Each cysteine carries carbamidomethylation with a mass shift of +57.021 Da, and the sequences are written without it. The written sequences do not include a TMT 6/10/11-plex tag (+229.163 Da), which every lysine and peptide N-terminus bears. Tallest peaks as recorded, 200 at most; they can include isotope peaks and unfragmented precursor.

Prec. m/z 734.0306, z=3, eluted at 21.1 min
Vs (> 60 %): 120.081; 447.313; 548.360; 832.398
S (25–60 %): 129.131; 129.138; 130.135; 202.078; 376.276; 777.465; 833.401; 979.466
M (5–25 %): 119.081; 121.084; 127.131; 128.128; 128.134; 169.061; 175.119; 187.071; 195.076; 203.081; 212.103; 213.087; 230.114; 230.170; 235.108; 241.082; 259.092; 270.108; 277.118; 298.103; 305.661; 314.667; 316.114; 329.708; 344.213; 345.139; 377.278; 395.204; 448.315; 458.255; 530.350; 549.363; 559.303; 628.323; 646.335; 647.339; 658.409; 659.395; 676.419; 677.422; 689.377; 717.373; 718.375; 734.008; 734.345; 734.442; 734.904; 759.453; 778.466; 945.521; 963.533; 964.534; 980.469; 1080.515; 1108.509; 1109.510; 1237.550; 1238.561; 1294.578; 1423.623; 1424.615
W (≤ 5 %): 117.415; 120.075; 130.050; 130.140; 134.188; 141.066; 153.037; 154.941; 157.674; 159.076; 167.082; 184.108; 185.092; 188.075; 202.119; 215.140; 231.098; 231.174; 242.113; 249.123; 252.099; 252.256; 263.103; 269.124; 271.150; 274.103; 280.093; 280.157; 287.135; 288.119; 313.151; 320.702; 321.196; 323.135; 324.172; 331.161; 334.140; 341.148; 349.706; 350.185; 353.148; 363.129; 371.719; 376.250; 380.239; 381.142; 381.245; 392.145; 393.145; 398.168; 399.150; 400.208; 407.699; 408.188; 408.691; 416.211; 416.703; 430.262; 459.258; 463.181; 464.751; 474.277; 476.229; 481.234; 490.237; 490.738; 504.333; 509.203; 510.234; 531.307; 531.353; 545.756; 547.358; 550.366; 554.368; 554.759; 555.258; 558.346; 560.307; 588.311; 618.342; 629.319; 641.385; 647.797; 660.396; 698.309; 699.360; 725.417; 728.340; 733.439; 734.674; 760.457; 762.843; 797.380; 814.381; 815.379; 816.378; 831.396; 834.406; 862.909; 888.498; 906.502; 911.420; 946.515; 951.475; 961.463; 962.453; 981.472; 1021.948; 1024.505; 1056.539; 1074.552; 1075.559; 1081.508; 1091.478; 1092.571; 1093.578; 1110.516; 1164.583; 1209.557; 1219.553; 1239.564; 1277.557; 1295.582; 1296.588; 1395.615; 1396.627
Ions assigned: 376.28 [y1 +K], 447.31 [y2 +A], 548.36 [y3 +T], 676.42 [y4 +Q], 777.47 [y5 +T], 906.50 [y6 +E], 963.53 [y7 +G], 1092.57 [y8 +E], 344.21 [b1 +N], 458.26 [b2 +N], 559.30 [b3 +T], 646.34 [b4 +S], 717.37 [b5 +A], 832.40 [b6 +D], 979.47 [b7 +F], 1108.51 [b8 +E], 1237.55 [b9 +E], 1294.58 [b10 +G], 1423.62 [b11 +E], 530.35 [y3-18], 658.41 [y4-18], 659.40 [y4-17], 329.71 [y4-18^2], 759.45 [y5-18], 888.50 [y6-18], 945.52 [y7-18], 1074.55 [y8-18], 862.91 [y14-18^2], 628.32 [b4-18], 699.36 [b5-18], 814.38 [b6-18], 815.38 [b6-17], 961.46 [b7-18], 1091.48 [b8-17], 1277.56 [b10-17], 430.26 [a2], 531.31 [a3], 618.34 [a4], 689.38 [a5], 951.48 [a7], 1080.52 [a8], 1209.56 [a9], 1395.62 [a11], 141.07 [int(SA-18)], 159.08 [int(SA)], 187.07 [int(AD)], 202.12 [int(TQ-28)], 212.10 [int(TQ-18)], 213.09 [int(ET-18)], 230.11 [int(TQ)], 231.10 [int(ET)], 235.11 [int(DF-28)], 241.08 [int(EE-18)], 249.12 [int(FE-28)], 259.09 [int(EE)], 263.10 [int(DF)], 270.11 [int(GET-18)], 274.10 [int(SAD)], 277.12 [int(FE)], 288.12 [int(GET)], 298.10 [int(EEG-18)], 313.15 [int(TQT-18)], 316.11 [int(EEG)], 331.16 [int(TQT)], 334.14 [int(ADF)], 392.15 [int(DFE)], 463.18 [int(ADFE)], 120.08 [F immonium], 230.17 [cleaved tag], 127.13 [reporter], 128.13 [reporter], 128.13 [reporter], 129.13 [reporter], 129.14 [reporter], 130.14 [reporter], 130.14 [reporter], 121.08 [F immonium M+1], 188.08 [int(AD) M+1], 231.17 [cleaved tag M+1], 377.28 [y1 M+1], 393.15 [int(DFE) M+1], 448.32 [y2 M+1], 459.26 [b2 M+1], 531.35 [y3-18 M+1], 549.36 [y3 M+1], 550.37 [y3 M+2], 560.31 [b3 M+1], 647.34 [b4 M+1], 660.40 [y4-17 M+1], 677.42 [y4 M+1], 718.38 [b5 M+1], 760.46 [y5-18 M+1], 778.47 [y5 M+1], 816.38 [b6-17 M+1], 833.40 [b6 M+1], 834.41 [b6 M+2], 964.53 [y7 M+1], 980.47 [b7 M+1], 981.47 [b7 M+2], 1075.56 [y8-18 M+1], 1093.58 [y8 M+1], 1109.51 [b8 M+1], 1110.52 [b8 M+2], 1238.56 [b9 M+1], 1239.56 [b9 M+2], 1295.58 [b10 M+1], 1296.59 [b10 M+2], 1396.63 [a11 M+1], 1424.62 [b11 M+1]
Top hit: NNTSADFEEGETQTAK
Assignment confidence: confident
Next best: none close
Elemental formula: C86[13C]8H148N22[15N]2O36
Calculated mass: 2199.0697 Da
Precursor error: +0.1 ppm
Explained intensity: 80%
Bonds covered: 15 of 15
Precursor neutral mass: 2199.070 Da

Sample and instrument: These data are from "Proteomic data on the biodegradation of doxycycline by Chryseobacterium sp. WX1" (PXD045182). Material from Chryseobacterium sp. P567 was analysed. Experimental condition: strain: WX1; material: cells; time: 24 h; medium: doxycycline degradation medium. Proteolytic enzyme: trypsin. The instrument was Orbitrap Exploris 480, and the fragmentation method was HCD.